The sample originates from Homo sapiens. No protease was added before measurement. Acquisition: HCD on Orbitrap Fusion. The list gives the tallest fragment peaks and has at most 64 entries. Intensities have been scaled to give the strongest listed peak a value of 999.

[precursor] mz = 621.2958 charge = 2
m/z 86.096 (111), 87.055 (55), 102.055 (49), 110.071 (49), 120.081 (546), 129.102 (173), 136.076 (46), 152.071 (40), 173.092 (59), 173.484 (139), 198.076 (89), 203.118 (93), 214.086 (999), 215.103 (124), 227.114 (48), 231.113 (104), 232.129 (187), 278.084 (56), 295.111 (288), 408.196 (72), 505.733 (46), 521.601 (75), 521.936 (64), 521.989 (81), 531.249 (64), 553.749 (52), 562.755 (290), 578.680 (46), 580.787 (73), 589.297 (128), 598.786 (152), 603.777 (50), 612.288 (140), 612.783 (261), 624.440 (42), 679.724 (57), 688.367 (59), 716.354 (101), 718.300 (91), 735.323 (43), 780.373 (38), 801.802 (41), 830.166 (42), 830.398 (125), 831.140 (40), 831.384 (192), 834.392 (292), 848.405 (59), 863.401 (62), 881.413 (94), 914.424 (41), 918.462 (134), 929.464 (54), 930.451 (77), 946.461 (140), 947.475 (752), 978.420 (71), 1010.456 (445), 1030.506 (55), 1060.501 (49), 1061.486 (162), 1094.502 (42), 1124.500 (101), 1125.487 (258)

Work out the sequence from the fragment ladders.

In neutral form, the 2+ precursor at m/z 621.2958 has a mass of 1240.577 Da.

y series | from C-terminus | start H2O + H+ (19.018):
y2 232.129: +213.111 = possibly G + R, or N + V (order not shown)
y? 834.392: +602.263 = an open gap
y? 947.475: +113.083 = L/I
y? 1094.502: +147.027 = M(+15.99)
Delta (MH+ - last y): 147.08 = F

From a start of one proton (1.007), the b ions read from the N-terminal end:
b2 295.111: +294.104 = possibly F + M(+15.99), or M + Y (order not shown)
b3 408.196: +113.085 = L/I
b? 780.373: +372.177 = a mass that would fit W + W
b? 881.413: +101.040 = T
b? 1010.456: +129.043 = E
b? 1124.500: +114.044 = N
Remainder from the last b ion to MH+ minus water: 99.07 = V

Reading, N- to C-terminus: FM[Oxidation]L[gap 372.177]TENV (unresolved stretches are given as masses). L = Leu or Ile.

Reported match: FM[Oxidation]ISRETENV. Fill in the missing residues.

- SRE: calculated 372.176, observed 372.177
Whole peptide: calculated 1240.576 Da, measured 1240.577.

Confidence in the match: 0.99
Peaks accounted for:
y8: 947.48
imm. F: 120.08
b8: 1010.46
y7: 834.39
b9++: 562.76
b2: 295.11
parent-NH3++: 612.78
y2: 232.13
b8-CH4SO: 946.46
parent-H2O++: 612.29
parent-CH4SO++: 589.30
y2-NH3: 215.10
imm. L/I: 86.10
b2-CH4SO: 231.11
b9: 1124.50
b7: 881.41
y8-NH3: 930.45
b3: 408.20
b7-H2O: 863.40
imm. N: 87.06
y8-H2O: 929.46
b9-H2O++: 553.75
imm. E: 102.06
b9-CH4SO: 1060.50
b8++: 505.73
y9: 1094.50
b6: 780.37